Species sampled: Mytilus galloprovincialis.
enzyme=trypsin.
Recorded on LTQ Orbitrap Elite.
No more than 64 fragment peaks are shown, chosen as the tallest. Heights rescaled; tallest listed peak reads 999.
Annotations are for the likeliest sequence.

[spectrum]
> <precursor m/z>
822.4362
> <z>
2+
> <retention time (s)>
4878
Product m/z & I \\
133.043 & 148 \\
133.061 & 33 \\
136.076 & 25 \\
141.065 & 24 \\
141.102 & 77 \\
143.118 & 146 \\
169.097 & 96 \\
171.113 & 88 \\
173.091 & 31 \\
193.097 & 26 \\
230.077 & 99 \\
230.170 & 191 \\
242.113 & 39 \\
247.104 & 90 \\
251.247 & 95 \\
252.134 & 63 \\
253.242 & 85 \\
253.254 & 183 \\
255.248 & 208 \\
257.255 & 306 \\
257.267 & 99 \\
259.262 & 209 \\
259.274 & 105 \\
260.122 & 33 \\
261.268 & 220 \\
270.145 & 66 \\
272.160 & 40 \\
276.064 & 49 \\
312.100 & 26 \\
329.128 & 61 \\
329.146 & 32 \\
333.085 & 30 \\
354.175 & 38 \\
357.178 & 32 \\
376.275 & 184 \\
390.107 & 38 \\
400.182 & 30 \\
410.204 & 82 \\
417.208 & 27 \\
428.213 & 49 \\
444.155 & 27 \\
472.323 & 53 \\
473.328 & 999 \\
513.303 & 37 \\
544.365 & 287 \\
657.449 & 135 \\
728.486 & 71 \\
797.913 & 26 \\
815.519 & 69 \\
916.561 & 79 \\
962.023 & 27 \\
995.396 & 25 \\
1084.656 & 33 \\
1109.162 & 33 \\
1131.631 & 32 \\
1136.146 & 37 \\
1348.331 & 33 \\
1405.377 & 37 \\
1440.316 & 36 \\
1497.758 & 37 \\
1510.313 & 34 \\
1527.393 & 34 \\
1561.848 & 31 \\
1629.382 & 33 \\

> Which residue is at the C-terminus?
Lysine, K.

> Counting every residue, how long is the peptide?
15 residues in total.

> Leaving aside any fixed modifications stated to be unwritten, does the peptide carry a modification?
Yes, report carbamidomethylation on C6 and a TMT 6/10/11-plex tag on K15.

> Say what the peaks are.
376.28 → y1
473.33 → y2
544.37 → y3
657.45 → y4
728.49 → y5
815.52 → y6
916.56 → y7
1084.66 → y9
171.11 → b2
400.18 → b5
143.12 → a2
230.08 → GGD internal
242.11 → ATS-H2O internal
252.13 → PAT-H2O internal
260.12 → ATS internal
270.15 → PAT internal
272.16 → SAL internal
329.13 → C(+57.02)PA internal
329.15 → VGGD internal
333.09 → GDC(+57.02) internal
357.18 → PATS internal
390.11 → GGDC(+57.02) internal
428.21 → PATSA internal
444.16 → DC(+57.02)PA internal
133.04 → C(cam) immonium
230.17 → whole tag

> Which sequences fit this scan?
AVGGDC(+57.02)PATSALAPK(+229.16)
Chance of being right: 99%
Competing matches: -

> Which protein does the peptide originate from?
Large ribosomal subunit protein uL11 (MGAL_10B088256, A0A8B6CEW5), residues 17 to 31.